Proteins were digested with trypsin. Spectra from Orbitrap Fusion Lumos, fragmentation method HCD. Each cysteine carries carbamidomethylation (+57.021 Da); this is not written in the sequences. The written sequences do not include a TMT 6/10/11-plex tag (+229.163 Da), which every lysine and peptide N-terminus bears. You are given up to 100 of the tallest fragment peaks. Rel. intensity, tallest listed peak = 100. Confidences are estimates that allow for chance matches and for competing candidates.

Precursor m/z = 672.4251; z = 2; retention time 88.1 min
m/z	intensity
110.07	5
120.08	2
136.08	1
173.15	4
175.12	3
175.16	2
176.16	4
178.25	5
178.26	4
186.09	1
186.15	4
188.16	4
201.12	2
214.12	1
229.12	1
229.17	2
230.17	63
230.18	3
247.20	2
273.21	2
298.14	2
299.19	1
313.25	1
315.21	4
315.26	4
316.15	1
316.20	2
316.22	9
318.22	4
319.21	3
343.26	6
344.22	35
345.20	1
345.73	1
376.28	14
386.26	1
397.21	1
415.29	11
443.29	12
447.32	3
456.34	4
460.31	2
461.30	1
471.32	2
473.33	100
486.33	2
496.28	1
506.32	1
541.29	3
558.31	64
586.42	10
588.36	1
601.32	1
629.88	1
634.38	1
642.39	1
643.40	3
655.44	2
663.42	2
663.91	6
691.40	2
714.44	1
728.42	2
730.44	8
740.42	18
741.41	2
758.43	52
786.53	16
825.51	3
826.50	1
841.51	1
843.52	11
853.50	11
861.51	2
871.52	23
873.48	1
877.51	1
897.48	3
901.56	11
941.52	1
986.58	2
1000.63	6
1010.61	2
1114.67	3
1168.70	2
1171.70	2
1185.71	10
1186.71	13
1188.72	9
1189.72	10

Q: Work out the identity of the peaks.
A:
201.12  int. LS
229.12  int. DL
230.17  intact tag
298.14  int. DLS-H2O
316.15  int. DLS
316.22  a1
344.22  b1
376.28  y1
415.29  a2
443.29  b2
473.33  y2
541.29  b3-NH3
558.31  b3
586.42  y3
655.44  y4-H2O
663.42  precursor-H2O 2+
663.91  precursor-NH3 2+
730.44  a5
740.42  b5-H2O
741.41  b5-NH3
758.43  b5
786.53  y5
843.52  a6
853.50  b6-H2O
871.52  b6
901.56  y6
1000.63  y7

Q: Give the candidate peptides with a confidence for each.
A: NVDLSLPK - 0.99

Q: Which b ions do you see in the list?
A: b1, b2, b3, b5 and b6.

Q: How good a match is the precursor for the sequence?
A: Theoretical m/z 672.4186; mass error +9.7 ppm.

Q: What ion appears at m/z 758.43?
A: The ion b5 accounts for m/z 758.43: the first 5 residues (NVDLS), charge 1+.